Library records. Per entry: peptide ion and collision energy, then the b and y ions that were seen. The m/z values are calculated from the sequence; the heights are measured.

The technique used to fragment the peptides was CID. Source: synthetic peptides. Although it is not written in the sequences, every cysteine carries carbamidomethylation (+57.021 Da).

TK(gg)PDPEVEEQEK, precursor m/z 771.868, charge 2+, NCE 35
344.193; 29 <b2>
556.273; 6 <b4>
600.275; 1 <y10++>
662.299; 1 <y5>
721.344; 3 <y11++>
881.436; 2 <b7>
987.463; 17 <y8>
1199.543; 100 <y10>

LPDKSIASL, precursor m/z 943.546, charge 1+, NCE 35
326.171; 3 <b3>
454.266; 22 <b4>
541.298; 13 <b5>
618.382; 18 <y6>
654.382; 42 <b6>
725.419; 100 <b7>
733.409; 12 <y7>
812.451; 71 <b8>
830.462; 16 <y8>

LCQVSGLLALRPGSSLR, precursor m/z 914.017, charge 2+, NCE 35
274.122; 6 <b2>
288.203; 6 <y2>
375.235; 3 <y3>
402.181; 14 <b3>
443.267; 3 <y8++>
462.267; 5 <y4>
478.785; 3 <y9++>
501.249; 8 <b4>
519.289; 5 <y5>
535.327; 8 <y10++>
588.281; 5 <b5>
591.870; 5 <y11++>
606.350; 2 <b11++>
616.341; 100 <y6>
620.380; 17 <y12++>
645.302; 5 <b6>
654.876; 8 <b12++>
663.896; 8 <y13++>
683.387; 3 <b13++>
713.430; 17 <y14++>
726.903; 2 <b14++>
758.387; 12 <b7>
770.419; 5 <b15++>
772.442; 6 <y7>
777.460; 9 <y15++>
826.961; 6 <b16++>
857.475; 15 <y16++>
871.471; 23 <b8>
885.526; 18 <y8>
942.508; 12 <b9>
956.564; 9 <y9>
1055.592; 6 <b10>
1069.648; 6 <y10>
1182.732; 2 <y11>
1211.693; 75 <b11>
1239.753; 6 <y12>
1308.746; 3 <b12>
1326.785; 8 <y13>
1365.767; 8 <b13>
1452.799; 3 <b14>
1539.831; 6 <b15>
1652.915; 25 <b16>

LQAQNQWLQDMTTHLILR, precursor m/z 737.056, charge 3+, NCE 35
242.150; 4 <b2>
313.187; 1 <b3>
401.287; 1 <y3>
492.787; 2 <y8++>
514.371; 1 <y4>
550.300; 1 <y9++>
614.329; 2 <y10++>
651.430; 4 <y5>
670.871; 5 <y11++>
752.478; 2 <y6>
763.911; 9 <y12++>
827.940; 3 <y13++>
853.525; 17 <y7>
869.426; 1 <b7>
884.962; 14 <y14++>
948.991; 11 <y15++>
984.566; 100 <y8>
1018.025; 2 <b17++>
1048.539; 1 <y17++>
1110.569; 1 <b9>